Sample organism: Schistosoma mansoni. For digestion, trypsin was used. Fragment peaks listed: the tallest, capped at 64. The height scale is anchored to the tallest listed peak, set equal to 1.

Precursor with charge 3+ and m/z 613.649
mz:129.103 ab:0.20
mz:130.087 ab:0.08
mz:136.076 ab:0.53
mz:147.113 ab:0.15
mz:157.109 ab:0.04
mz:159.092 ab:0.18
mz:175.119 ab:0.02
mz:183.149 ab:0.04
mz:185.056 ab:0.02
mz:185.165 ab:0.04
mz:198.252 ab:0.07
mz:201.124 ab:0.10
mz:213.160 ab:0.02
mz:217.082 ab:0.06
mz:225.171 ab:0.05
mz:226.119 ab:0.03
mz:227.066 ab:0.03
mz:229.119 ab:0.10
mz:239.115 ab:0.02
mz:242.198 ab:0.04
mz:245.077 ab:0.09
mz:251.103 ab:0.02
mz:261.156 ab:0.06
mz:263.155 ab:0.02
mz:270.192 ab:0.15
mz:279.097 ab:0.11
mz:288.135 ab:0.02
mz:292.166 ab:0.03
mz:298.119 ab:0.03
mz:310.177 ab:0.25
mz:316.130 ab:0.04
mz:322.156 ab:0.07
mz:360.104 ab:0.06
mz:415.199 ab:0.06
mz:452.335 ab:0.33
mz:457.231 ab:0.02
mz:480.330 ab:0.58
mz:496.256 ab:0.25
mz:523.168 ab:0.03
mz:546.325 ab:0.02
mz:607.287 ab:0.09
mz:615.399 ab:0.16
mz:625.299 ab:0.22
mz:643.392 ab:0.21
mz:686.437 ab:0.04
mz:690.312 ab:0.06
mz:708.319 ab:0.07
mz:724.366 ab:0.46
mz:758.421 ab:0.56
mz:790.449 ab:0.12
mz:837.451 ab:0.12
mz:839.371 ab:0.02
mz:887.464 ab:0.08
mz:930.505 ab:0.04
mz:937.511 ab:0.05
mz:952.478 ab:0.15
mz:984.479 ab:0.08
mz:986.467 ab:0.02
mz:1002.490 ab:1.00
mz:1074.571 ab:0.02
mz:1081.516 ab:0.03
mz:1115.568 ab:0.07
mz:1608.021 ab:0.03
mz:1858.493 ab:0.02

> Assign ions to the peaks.
- y1+, 147.11
- y2+, 310.18
- y3+, 496.26
- y4+, 625.30
- y5+, 724.37
- y6+, 837.45
- y7+, 952.48
- y8+, 1081.52
- b2+, 270.19
- b4+, 480.33
- b5+, 643.39
- b6+, 758.42
- b7+, 887.46
- b8+, 1002.49
- b9+, 1115.57
- y1-H2O+, 129.10
- y1-NH3+, 130.09
- y2-H2O+, 292.17
- y4-H2O+, 607.29
- b3-H2O++, 175.12
- b8-H2O+, 984.48
- a2+, 242.20
- a4+, 452.34
- a5+, 615.40
- int(IV-CO), 185.17
- int(DI-CO), 201.12
- int(IV), 213.16
- int(DE-CO), 217.08
- int(DE-H2O), 227.07
- int(DI), 229.12
- int(DE), 245.08
- int(YD-CO), 251.10
- int(YD), 279.10
- int(EW-CO), 288.14
- int(EW-H2O), 298.12
- int(EW), 316.13
- int(DED), 360.10
- int(VEW), 415.20
- int(EDIV), 457.23
- int(YDED), 523.17
- imm Y, 136.08
- imm W, 159.09

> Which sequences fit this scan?
RLPIYDEDIVEWYK
Certainty: 0.99
Apparently also in the isolation window: KFDESTVQNDITHFPFSVVNK (4+), giving y2+ 261.16, y5+ 546.33, b6+ 708.32, y7+ 790.45, y8+ 937.51, y9+ 1074.57